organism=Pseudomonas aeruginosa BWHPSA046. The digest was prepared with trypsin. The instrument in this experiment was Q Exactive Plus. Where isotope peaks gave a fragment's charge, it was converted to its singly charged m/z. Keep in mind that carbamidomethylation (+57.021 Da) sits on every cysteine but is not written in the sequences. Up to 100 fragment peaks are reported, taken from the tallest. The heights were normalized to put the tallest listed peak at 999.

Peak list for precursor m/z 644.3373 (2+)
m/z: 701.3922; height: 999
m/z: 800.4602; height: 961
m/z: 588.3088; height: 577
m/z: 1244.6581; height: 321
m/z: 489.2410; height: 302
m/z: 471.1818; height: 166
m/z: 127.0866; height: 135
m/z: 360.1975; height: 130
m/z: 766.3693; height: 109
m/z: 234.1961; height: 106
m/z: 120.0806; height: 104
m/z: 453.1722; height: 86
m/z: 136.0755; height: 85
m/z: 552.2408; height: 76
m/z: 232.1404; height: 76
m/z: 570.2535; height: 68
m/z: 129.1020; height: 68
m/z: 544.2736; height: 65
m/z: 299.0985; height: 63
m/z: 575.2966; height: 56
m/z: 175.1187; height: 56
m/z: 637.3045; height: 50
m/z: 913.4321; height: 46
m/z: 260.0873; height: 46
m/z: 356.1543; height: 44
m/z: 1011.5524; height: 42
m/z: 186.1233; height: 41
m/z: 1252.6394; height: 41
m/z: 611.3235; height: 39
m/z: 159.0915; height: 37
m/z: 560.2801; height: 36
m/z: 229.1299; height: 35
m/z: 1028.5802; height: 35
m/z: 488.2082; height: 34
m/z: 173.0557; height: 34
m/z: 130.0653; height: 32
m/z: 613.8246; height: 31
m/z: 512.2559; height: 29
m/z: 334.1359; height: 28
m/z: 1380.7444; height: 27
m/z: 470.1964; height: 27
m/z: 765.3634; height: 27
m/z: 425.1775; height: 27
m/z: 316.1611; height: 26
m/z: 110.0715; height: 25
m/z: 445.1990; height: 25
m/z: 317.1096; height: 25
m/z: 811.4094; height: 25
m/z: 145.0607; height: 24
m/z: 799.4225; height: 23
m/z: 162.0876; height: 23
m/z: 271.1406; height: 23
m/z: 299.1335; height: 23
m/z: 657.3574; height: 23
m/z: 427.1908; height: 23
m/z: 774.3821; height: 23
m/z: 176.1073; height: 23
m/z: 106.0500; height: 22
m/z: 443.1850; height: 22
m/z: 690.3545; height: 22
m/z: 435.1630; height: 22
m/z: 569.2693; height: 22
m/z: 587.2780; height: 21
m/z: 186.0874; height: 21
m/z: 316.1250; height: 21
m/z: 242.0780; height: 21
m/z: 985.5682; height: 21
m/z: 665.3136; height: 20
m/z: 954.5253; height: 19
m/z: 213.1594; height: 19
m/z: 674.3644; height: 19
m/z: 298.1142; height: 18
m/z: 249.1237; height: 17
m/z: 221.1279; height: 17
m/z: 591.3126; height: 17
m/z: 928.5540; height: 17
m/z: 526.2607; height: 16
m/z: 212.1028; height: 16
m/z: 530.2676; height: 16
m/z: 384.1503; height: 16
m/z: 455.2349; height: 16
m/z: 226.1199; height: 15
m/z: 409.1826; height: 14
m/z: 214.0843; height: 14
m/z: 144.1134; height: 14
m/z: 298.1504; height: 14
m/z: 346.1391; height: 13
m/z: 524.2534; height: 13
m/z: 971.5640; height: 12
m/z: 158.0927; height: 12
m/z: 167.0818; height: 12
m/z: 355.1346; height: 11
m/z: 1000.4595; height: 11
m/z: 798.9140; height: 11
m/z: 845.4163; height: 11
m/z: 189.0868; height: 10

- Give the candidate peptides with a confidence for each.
  DGSGK(+43.01)VIVEQGR
Chance of being right: 0.90
Other candidates: none

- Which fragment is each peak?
  - 145.0607: a2
- 158.0927: y1-NH3
- 173.0557: b2
- 175.1187: y1
- 186.0874: internal-QG
- 213.1594: internal-VI
- 229.1299: internal-GK(+43.01)
- 232.1404: y2
- 242.0780: b3-H2O
- 260.0873: b3
- 298.1504: internal-SGK(+43.01)-H2O
- 299.0985: b4-H2O
- 316.1611: internal-SGK(+43.01)
- 317.1096: b4
- 360.1975: y3
- 470.1964: b5-H2O
- 471.1818: b5-NH3
- 488.2082: b5
- 489.2410: y4
- 569.2693: b6-H2O
- 570.2535: b6-NH3
- 587.2780: b6
- 588.3088: y5
- 701.3922: y6
- 799.4225: b8
- 800.4602: y7
- 954.5253: y8-NH3
- 971.5640: y8
- 1011.5524: y9-NH3
- 1028.5802: y9

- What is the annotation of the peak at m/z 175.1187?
  m/z: 175.1187 | Ion: y1 | Description: the last residue (R), charge 1+

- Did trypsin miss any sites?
  No.

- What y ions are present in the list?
  y1, y2, y3, y4, y5, y6, y7, y8 and y9.

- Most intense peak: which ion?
  m/z 701.3922 is labelled y6, which refers to the last 6 residues (IVEQGR), charge 1+.